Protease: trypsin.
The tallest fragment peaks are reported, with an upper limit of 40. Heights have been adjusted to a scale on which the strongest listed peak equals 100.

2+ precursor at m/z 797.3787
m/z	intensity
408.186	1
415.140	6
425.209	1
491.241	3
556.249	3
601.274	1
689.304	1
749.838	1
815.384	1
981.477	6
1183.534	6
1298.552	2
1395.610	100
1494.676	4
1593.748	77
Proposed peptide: VVPDSDPAKEMYSR
Certainty: 0.99
Calculated monoisotopic mass: 1592.7505 Da
Bonds covered: 7 of 13
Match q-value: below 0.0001
Precursor neutral mass: 1592.743 Da
Peak labels: y3-NH3 (408.186), internal PDSD (415.140), y3 (425.209), y8++ (491.241), y4 (556.249), y12-H2O++ (689.304), y8 (981.477), y10 (1183.534), y11 (1298.552), y12 (1395.610), y13 (1494.676), precursor (1593.748)